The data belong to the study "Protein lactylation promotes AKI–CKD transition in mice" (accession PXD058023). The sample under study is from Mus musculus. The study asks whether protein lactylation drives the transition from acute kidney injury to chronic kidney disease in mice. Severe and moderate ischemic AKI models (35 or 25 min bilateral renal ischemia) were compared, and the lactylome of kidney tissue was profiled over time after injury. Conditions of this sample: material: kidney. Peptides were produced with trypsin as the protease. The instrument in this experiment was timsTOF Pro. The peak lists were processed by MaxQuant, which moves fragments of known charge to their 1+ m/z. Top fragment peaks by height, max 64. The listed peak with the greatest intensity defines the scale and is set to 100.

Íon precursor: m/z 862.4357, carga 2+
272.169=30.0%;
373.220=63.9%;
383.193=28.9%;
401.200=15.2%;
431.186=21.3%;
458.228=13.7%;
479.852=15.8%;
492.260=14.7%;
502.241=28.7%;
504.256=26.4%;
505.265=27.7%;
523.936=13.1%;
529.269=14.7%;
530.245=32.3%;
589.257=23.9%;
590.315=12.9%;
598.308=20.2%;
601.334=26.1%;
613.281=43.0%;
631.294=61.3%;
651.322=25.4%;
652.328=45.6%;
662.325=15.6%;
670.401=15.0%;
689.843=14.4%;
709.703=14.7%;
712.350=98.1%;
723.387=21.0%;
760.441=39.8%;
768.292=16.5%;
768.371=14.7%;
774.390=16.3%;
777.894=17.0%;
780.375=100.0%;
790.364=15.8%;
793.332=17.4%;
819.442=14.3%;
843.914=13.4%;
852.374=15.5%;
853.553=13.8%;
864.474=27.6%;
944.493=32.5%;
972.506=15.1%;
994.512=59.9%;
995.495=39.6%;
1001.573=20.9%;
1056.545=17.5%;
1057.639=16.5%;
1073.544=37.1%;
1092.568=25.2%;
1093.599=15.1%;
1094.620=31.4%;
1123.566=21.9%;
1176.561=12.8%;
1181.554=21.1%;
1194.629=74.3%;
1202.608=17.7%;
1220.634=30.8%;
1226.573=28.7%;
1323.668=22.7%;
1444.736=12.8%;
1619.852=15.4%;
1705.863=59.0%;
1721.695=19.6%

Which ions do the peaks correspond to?
272.169 y2+ | 373.220 y3+ | 504.256 y4+ | 651.322 y5+ | 780.375 y6+ | 994.512 y7+ | 1194.629 y9+ | 1323.668 y10+ | 662.325 y10++ | 401.200 b4+ | 530.245 b5+ | 631.294 b6+ | 944.493 b8+ | 1073.544 b9+ | 768.371 y12-H2O++ | 383.193 b4-H2O+ | 613.281 b6-H2O+ | 712.350 b7-H2O+ | 1202.608 b10-H2O+ | 590.315 int VK(hib)EF

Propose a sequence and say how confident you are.
AVTEETVK(hib)EFMTPR [fairly high, 90%]

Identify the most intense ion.
m/z 780.375 corresponds to y6+, i.e. the last 6 residues (EFMTPR), charge 1+.

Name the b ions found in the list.
b4, b5, b6, b8 and b9.